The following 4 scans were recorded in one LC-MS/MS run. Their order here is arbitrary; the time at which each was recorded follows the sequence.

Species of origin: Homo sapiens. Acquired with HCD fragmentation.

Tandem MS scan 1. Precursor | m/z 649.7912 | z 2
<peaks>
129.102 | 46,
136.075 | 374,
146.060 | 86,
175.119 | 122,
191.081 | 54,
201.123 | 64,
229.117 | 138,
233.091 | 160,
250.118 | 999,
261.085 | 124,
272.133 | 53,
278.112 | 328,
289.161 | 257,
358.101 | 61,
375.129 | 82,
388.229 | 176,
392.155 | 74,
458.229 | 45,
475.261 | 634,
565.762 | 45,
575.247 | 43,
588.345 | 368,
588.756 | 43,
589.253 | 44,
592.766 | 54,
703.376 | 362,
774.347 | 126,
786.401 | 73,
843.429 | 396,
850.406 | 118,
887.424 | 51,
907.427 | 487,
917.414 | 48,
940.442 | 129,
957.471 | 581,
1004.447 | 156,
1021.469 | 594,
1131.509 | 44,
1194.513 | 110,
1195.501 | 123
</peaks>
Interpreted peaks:
175.12	y1
289.16	y2
388.23	y3
475.26	y4
588.35	y5
703.38	y6
850.41	y7
907.43	y8
1021.47	y9
592.77	y10^2
278.11	b2
392.16	b3
272.13	y2-NH3
458.23	y4-NH3
843.43	y8-CH4SO
957.47	y9-CH4SO
1004.45	y9-NH3
261.09	b2-NH3
375.13	b3-NH3
250.12	a2
201.12	LS internal
229.12	DL internal
136.08	imm(Y)
Likeliest peptide: NYNGM[+15.9949]DLSVNR - 99%
RT (min): 27.6

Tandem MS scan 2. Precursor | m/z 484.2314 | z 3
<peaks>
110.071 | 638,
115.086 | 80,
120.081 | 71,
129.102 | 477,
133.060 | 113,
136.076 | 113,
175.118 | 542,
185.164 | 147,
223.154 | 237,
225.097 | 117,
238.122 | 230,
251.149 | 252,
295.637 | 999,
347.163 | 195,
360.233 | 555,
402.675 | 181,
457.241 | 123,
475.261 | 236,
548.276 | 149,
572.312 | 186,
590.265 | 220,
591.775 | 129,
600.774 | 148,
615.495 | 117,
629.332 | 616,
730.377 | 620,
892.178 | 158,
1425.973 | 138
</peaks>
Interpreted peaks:
175.12	y1
360.23	y3
475.26	y4
572.31	y5
629.33	y6
730.38	y7
600.77	y11^2
251.15	b2
238.12	b4^2
590.27	b5
295.64	b5^2
402.68	b7-H2O^2
223.15	a2
225.10	SH internal
110.07	imm(H)
Likeliest peptide: HISHDMTGPDGKR - 99%
RT (min): 24.7

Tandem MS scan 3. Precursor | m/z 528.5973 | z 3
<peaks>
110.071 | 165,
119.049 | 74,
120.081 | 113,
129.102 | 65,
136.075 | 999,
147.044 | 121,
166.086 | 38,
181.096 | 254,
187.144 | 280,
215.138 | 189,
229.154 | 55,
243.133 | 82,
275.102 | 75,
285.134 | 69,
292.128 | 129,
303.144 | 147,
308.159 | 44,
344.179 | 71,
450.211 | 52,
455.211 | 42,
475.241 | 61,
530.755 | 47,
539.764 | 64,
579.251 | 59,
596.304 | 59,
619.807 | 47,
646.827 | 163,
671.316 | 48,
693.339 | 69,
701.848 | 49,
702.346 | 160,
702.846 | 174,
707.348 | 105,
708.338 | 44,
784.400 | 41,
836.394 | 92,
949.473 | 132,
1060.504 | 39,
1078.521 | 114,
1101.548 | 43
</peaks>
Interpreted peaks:
166.09	y1
303.14	y2
450.21	y3
579.25	y4
707.35	y5
836.39	y6
949.47	y7
475.24	y7^2
1078.52	y8
539.76	y8^2
596.30	y9^2
646.83	y10^2
292.13	b2
285.13	y2-H2O
1060.50	y8-H2O
530.76	y8-H2O^2
701.85	y11-H2O^2
702.35	y11-NH3^2
275.10	b2-NH3
187.14	TL-CO internal
215.14	TL internal
243.13	LE internal
344.18	TLE internal
110.07	imm(H)
120.08	imm(F)
136.08	imm(Y)
702.85	y11-NH3^2 M+1
Likeliest peptide: YQTLELEKEFHF - 99%
RT (min): 47.9

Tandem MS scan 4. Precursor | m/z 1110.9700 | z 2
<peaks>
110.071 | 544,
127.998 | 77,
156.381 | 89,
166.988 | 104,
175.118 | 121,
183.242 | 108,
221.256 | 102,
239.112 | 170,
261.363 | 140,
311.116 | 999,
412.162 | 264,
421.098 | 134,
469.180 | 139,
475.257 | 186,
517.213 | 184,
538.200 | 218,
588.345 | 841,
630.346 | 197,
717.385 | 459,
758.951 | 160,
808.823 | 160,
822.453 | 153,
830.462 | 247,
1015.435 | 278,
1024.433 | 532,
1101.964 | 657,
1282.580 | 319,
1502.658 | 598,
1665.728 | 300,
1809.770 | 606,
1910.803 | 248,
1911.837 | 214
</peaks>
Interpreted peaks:
175.12	y1
475.26	y4
588.35	y5
1282.58	y11
1502.66	y13
1665.73	y14
1809.77	y16
1910.80	y17
1024.43	y18^2
311.12	b2
412.16	b3
469.18	b4
1015.44	y18-H2O^2
538.20	b5-H2O
1101.96	parent-H2O^2
239.11	HT internal
110.07	imm(H)
Likeliest peptide: [+42.0106]-MHTGSYGYNYNGMDLSVNR - 99%
RT (min): 41.2